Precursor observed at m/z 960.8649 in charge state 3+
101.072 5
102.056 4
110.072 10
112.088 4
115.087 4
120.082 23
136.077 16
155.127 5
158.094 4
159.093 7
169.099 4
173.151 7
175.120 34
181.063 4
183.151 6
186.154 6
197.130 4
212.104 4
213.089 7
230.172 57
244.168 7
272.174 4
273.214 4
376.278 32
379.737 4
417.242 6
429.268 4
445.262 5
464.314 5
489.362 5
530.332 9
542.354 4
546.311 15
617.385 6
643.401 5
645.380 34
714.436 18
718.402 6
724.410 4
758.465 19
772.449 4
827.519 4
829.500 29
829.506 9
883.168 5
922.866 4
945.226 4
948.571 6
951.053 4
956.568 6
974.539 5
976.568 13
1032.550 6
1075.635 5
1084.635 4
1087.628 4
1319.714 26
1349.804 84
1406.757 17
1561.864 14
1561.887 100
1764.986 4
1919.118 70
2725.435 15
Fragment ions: 175.12 = y1 +R, 417.24 = y3 +IE, 530.33 = y4 +L, 772.45 = y6 +IE, 1349.80 = y9 +GYK[+229.1629], 1561.89 = y11 +PD, 445.26 = b3 +[+229.1629]-GGT, 546.31 = b4 +T, 645.38 = b5 +V, 758.47 = b6 +I, 829.50 = b7 +A, 976.57 = b8 +F, 1075.64 = b9 +V, 1319.71 = b11 +ED, 158.09 = y1-NH3, 724.41 = y10-NH3++, 617.39 = a5, 948.57 = a8, 213.09 = int. DP, 102.06 = immonium E, 112.09 = immonium R-NH3, 120.08 = immonium F, 136.08 = immonium Y, 230.17 = whole tag
First choice: [+229.1629]-GGTTVIAFVEDPDGYK[+229.1629]IELIER [0.99]
Mods: a TMT 6/10/11-plex tag on the N-terminus and a TMT 6/10/11-plex tag on K16 | Molecular formula: C125[13C]8H212N28[15N]2O40 | Calculated mass: 2879.5686 Da | Precursor mass error: +1.5 ppm | Explained intensity: 61% | Bond coverage: 13 of 21 | Protein match: Lactoylglutathione lyase (gloA1, Q0KEA4) | Order taken from the database: G1-T3, E10-D11, P12-D13, G14-K16, I17-E18, I20-E21

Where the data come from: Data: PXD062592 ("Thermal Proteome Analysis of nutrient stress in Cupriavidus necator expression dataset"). The specimen is from Cupriavidus necator H16. Recorded for this sample: strain: H16; material: cells. Protease used: trypsin. The instrument in this experiment was Q Exactive. Fragment peaks have been charge-reduced to 1+ wherever their charge could be determined.